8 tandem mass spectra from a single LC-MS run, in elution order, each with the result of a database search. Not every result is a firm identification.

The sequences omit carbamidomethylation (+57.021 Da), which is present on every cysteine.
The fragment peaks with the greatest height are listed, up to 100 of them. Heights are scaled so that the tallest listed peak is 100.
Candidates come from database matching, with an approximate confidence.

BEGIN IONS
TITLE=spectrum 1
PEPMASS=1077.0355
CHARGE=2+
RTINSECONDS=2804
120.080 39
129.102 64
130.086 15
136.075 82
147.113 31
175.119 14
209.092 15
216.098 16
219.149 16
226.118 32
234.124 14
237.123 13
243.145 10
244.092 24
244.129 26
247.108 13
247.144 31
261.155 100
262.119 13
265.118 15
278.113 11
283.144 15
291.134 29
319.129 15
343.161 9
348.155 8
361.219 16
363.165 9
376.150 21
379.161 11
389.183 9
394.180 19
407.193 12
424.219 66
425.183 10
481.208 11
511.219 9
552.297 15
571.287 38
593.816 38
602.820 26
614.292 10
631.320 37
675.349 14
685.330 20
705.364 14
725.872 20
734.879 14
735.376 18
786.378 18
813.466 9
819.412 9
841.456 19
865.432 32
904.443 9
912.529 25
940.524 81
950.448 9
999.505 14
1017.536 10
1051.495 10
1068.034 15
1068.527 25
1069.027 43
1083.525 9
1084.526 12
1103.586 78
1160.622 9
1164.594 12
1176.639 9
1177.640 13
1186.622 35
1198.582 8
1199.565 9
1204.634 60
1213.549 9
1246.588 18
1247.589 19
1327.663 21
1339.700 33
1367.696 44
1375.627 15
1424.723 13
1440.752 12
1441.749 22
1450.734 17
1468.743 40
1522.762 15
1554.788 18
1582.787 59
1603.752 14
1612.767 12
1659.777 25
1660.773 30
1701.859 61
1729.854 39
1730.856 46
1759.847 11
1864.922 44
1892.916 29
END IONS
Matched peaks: 120.080: imm F, 129.102: y1-18, 130.086: y1-17, 136.075: imm Y, 147.113: y1, 216.098: int(TN), 234.124: int(NF-28), 237.123: int(YT-28), 243.145: y2-18, 244.129: y2-17, 247.108: int(YT-18), 261.155: y2, 262.119: int(NF), 265.118: int(YT), 278.113: int(YN), 291.134: a2, 319.129: b2, 348.155: a3, 363.165: int(TNF), 376.150: b3, 379.161: int(YTN), 407.193: y3-17, 424.219: y3, 425.183: int(NFY), 552.297: b9^2, 571.287: y4, 593.816: b10-18^2, 602.820: b10^2, 614.292: b5-17, 631.320: b5, 675.349: b11-18^2, 685.330: y5, 725.872: b12-18^2, 734.879: b12^2, 735.376: b12^2 isotope, 786.378: y6, 813.466: a7, 841.456: b7, 865.432: b14^2, 912.529: a8, 940.524: b8, 999.505: y16^2, 1068.034: p-18^2, 1068.527: p-17^2, 1069.027: p-17^2 isotope, 1103.586: b9, 1176.639: a10, 1177.640: a10 isotope, 1186.622: b10-18, 1204.634: b10, 1213.549: y9, 1339.700: a11, 1367.696: b11, 1440.752: a12, 1450.734: b12-18, 1468.743: b12, 1522.762: y12, 1554.788: a13, 1582.787: b13, 1701.859: a14, 1729.854: b14, 1730.856: b14 isotope, 1864.922: a15, 1892.916: b15
Peptide call: (+26)-EYGVRPLVYTYTNFYNK
Estimated probability: 80%
Alternatives: something else (confidence 20%)

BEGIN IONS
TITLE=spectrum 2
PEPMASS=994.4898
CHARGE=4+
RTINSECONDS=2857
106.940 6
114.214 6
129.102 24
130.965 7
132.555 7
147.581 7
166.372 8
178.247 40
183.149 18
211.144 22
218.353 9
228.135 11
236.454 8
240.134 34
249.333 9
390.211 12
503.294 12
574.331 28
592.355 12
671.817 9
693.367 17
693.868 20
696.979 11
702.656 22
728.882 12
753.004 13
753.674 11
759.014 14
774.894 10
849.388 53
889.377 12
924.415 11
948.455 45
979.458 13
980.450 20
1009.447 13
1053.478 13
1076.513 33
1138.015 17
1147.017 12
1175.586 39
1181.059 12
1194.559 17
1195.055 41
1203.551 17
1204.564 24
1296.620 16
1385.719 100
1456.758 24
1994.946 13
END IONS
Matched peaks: 183.149: int(PI-28), 211.144: int(PI), 228.135: int(VQ), 240.134: b2-18, 390.211: y4, 503.294: y5, 574.331: y6, 693.367: y13^2, 693.868: y13^2 isotope, 728.882: y14^2, 849.388: y8, 948.455: y9, 979.458: b17^2, 1076.513: y10, 1138.015: b20-18^2, 1147.017: b20^2, 1175.586: y11, 1194.559: b21-18^2, 1195.055: b21-17^2, 1203.551: b21^2, 1385.719: y13, 1456.758: y14
Peptide call: EKPEICNAIAAHHDEIEM(ox)TSLIAPIVQVCDAISGAR
Estimated probability: 90%
Alternatives: n/a
Precursor mass error: -0.9 ppm | Intensity explained: 62%

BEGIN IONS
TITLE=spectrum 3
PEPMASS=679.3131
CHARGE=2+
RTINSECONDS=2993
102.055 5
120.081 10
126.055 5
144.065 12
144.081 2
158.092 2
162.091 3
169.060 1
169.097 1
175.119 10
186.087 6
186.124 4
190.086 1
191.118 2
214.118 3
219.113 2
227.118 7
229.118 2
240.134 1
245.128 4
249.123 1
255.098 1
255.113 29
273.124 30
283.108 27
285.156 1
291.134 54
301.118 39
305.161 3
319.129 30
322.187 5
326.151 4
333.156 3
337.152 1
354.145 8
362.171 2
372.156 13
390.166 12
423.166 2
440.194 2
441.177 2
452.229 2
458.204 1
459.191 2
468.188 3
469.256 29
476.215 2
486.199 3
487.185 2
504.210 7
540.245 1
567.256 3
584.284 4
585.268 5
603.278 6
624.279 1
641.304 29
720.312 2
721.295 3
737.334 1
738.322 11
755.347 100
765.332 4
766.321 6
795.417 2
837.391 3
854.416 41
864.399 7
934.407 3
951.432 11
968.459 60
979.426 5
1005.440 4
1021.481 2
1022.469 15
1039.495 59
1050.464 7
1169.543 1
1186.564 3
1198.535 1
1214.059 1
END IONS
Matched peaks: 102.055: imm E, 120.081: imm F, 144.065: a1, 158.092: y1-17, 175.119: y1, 186.087: int(AN), 186.124: int(NV-28), 191.118: int(FA-28), 214.118: int(NV), 219.113: int(FA), 285.156: int(ANV), 291.134: a2, 301.118: b2-18, 305.161: y2-17, 319.129: b2, 322.187: y2, 333.156: int(FAN), 362.171: a3, 372.156: b3-18, 390.166: b3, 452.229: y3-17, 469.256: y3, 476.215: y8-17^2, 486.199: b4-18, 487.185: b4-17, 504.210: b4, 567.256: y4-17, 584.284: y4, 585.268: b5-18, 603.278: b5, 624.279: y5-17, 641.304: y5, 737.334: y6-18, 738.322: y6-17, 755.347: y6, 837.391: y7-17, 854.416: y7, 951.432: y8-17, 968.459: y8, 1021.481: y9-18, 1022.469: y9-17, 1039.495: y9, 1169.543: y10-17, 1186.564: y10
Peptide call: (ac)-EFANVNGDFFR
Estimated probability: 80%
Alternatives: something else (confidence 20%)

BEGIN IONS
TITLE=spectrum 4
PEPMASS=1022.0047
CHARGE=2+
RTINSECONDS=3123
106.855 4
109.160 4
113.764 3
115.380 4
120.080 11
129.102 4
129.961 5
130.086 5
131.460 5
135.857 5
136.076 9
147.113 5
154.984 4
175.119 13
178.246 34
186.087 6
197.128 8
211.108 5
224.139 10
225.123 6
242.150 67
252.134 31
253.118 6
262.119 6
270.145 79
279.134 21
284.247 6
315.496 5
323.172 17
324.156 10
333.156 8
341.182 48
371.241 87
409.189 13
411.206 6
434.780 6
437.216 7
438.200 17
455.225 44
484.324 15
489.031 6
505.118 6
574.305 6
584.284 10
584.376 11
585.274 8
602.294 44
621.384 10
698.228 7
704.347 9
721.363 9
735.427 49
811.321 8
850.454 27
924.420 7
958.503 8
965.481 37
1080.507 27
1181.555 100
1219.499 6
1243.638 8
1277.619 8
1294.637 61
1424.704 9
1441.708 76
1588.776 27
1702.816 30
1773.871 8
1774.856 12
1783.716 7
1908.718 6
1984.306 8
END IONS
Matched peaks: 120.080: imm F, 175.119: y1, 186.087: int(AN), 197.128: int(PV), 242.150: a2, 252.134: b2-18, 253.118: b2-17, 262.119: int(NF), 270.145: b2, 323.172: b3-18, 324.156: b3-17, 333.156: int(ANF), 341.182: b3, 371.241: y3, 409.189: int(NFF), 437.216: b4-18, 438.200: b4-17, 455.225: b4, 484.324: y4, 584.284: b5-18, 602.294: b5, 621.384: y5, 721.363: y12^2, 735.427: y6, 850.454: y7, 965.481: y8, 1080.507: y9, 1181.555: y10, 1277.619: y11-17, 1294.637: y11, 1441.708: y12, 1588.776: y13, 1702.816: y14, 1773.871: y15
Peptide call: (ac)-NLANFFITDDDNHIPVR
Estimated probability: 40%
Alternatives: something else (confidence 60%)

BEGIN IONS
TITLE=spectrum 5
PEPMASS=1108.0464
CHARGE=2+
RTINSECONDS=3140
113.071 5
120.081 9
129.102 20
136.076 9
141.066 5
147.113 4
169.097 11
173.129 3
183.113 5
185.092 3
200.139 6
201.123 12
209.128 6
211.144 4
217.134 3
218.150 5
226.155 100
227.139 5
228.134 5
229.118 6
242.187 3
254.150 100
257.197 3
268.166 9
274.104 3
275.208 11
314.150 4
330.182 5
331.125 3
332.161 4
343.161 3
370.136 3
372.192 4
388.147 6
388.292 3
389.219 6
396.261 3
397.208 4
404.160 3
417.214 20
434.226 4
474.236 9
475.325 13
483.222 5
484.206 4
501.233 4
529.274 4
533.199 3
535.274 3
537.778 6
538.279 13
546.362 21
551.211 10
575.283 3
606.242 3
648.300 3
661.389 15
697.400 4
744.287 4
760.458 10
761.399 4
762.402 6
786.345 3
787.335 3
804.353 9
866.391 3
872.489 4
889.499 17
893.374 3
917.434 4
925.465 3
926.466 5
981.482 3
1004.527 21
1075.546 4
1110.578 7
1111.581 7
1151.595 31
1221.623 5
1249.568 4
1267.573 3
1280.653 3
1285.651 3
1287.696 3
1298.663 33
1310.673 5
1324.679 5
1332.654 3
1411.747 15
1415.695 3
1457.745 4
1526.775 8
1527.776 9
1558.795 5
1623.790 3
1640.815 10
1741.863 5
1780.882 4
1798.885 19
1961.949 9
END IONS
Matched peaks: 113.071: a1, 120.081: imm F, 129.102: y1-18, 136.076: imm Y, 141.066: b1, 147.113: y1, 173.129: int(SI-28), 183.113: int(SI-18), 201.123: int(SI), 226.155: a2, 229.118: int(DL), 242.187: int(IK), 254.150: b2, 257.197: y2-18, 274.104: int(DAS), 275.208: y2, 331.125: int(TND), 343.161: int(NDL), 388.147: int(GTND), 388.292: y3, 389.219: a3, 417.214: b3, 474.236: b4, 475.325: y4, 546.362: y5, 575.283: b5, 661.389: y6, 760.458: y7, 786.345: b7-18, 804.353: b7, 889.499: y8, 917.434: b8, 981.482: y17^2, 1004.527: y9, 1151.595: y10, 1280.653: y11-18, 1298.663: y11, 1411.747: y12, 1526.775: y13, 1527.776: y13 isotope, 1623.790: y14-17, 1640.815: y14, 1741.863: y15, 1780.882: y16-18, 1798.885: y16, 1961.949: y17
Peptide call: (+26)-NLYGTNDLFFDEVDASIKK
Estimated probability: 85%
Alternatives: something else (confidence 15%)
Precursor mass error: -2.8 ppm | Intensity explained: 71%

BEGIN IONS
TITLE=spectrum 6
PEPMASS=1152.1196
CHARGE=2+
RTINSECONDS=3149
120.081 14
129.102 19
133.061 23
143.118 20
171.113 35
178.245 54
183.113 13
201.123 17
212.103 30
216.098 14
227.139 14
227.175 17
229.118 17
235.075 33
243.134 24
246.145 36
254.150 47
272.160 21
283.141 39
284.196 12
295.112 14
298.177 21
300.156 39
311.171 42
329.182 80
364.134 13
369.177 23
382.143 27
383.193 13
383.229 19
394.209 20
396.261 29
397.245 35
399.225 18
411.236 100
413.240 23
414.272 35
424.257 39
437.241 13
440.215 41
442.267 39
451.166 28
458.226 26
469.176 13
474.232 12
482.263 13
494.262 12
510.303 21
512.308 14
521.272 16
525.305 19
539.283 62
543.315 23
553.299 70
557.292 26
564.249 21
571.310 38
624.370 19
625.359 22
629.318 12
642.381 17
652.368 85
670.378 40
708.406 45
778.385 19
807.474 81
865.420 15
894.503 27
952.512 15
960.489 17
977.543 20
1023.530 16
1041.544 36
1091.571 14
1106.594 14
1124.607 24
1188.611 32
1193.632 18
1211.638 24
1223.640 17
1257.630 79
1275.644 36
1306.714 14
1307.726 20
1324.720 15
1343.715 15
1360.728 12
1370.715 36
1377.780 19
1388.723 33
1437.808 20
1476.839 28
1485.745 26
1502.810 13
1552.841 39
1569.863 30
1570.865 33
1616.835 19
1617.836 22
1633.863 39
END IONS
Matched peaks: 120.081: imm F, 133.061: y1, 229.118: y2-17, 246.145: y2, 254.150: b3-18, 272.160: b3, 283.141: int(PNA), 284.196: int(IGI), 298.177: int(PSI), 300.156: int(GIE), 311.171: b4-18, 329.182: b4, 364.134: int(SM(ox)F-18), 382.143: int(SM(ox)F), 397.245: int(PSIV), 399.225: int(GIEV), 411.236: int(PNAK), 413.240: int(IGIE), 414.272: a5, 424.257: b5-18, 440.215: int(EVPN), 442.267: b5, 469.176: int(SM(ox)FS), 543.315: a6, 553.299: b6-18, 571.310: b6, 642.381: a7, 652.368: b7-18, 670.378: b7, 952.512: b10, 1223.640: y11, 1377.780: b14, 1476.839: b15, 1569.863: y15-64, 1570.865: y15-64 isotope, 1616.835: y15-17, 1617.836: y15-17 isotope, 1633.863: y15
Peptide call: GTIGIEVPNAKPSIVSM(ox)FSILN
Estimated probability: 98%
Alternatives: n/a
Precursor mass error: +0.2 ppm | Intensity explained: 46%

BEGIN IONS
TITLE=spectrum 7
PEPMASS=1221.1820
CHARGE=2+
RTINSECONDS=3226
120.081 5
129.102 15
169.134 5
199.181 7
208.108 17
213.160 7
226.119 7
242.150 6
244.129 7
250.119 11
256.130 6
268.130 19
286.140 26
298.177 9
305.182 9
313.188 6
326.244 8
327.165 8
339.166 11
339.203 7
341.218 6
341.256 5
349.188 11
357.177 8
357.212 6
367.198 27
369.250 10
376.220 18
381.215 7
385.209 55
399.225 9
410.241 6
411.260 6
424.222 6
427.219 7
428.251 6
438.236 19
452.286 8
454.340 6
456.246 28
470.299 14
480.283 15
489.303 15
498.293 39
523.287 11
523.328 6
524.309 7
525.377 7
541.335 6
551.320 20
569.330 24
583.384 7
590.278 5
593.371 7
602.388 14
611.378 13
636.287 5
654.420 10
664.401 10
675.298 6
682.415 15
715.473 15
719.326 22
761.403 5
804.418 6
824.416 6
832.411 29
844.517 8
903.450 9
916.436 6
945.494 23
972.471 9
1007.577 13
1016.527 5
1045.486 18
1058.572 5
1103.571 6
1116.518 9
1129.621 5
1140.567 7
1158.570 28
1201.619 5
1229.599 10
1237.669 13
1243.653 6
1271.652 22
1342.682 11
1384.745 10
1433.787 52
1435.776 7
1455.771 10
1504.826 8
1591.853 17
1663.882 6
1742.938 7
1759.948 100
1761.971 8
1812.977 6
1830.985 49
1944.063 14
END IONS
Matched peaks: 129.102: y1-18, 242.150: int(IAG), 256.130: int(PAS), 298.177: int(PVT), 305.182: y3, 327.165: int(APAS), 369.250: int(K(ac)VV), 376.220: y4, 381.215: b3-18, 399.225: b3, 424.222: int(PASAP), 427.219: int(PVTE), 470.299: a4, 480.283: b4-18, 489.303: y5, 498.293: b4, 523.287: int(PASAPV), 583.384: a5, 590.278: int(PVTEY), 593.371: b5-18, 602.388: y6, 611.378: b5, 654.420: a6, 664.401: b6-18, 682.415: b6, 715.473: y7, 719.326: int(PVTEYE), 844.517: y8, 1007.577: y9, 1237.669: y11, 1433.787: y13, 1504.826: y14, 1591.853: y15, 1742.938: y17-17, 1759.948: y17, 1812.977: y18-18, 1830.985: y18, 1944.063: y19
Peptide call: EK(ac)VVIAPASAPVTEYELIIAGTK
Estimated probability: 85%
Alternatives: something else (confidence 15%)
Precursor mass error: +1.2 ppm | Intensity explained: 47%

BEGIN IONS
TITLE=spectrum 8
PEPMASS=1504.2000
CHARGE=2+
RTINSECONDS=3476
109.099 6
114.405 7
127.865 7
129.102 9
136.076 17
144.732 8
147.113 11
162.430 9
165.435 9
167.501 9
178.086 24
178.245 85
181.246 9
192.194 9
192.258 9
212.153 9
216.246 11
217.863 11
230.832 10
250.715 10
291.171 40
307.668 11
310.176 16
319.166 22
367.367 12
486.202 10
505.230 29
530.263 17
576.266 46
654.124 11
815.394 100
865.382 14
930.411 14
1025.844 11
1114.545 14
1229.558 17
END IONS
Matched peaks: 129.102: y1-18, 136.076: imm Y, 147.113: y1, 178.086: a1, 291.171: a2, 310.176: y2, 319.166: b2, 505.230: b4, 530.263: y4, 576.266: b5, 815.394: y7, 865.382: b8-18, 930.411: y8, 1114.545: y10, 1229.558: y11
Peptide call: (ac)-YIADAYSGFTYDQLKDALDPTSGYYK
Estimated probability: 40%
Alternatives: something else (confidence 60%)

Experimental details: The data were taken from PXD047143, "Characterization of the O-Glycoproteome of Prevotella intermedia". The sample is from Prevotella intermedia ATCC 25611 = DSM 20706. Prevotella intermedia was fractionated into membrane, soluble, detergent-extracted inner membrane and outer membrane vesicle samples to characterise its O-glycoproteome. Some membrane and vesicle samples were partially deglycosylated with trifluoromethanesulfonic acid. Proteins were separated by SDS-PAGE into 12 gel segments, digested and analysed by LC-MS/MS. The digest was prepared with trypsin. Run on Orbitrap Fusion Lumos.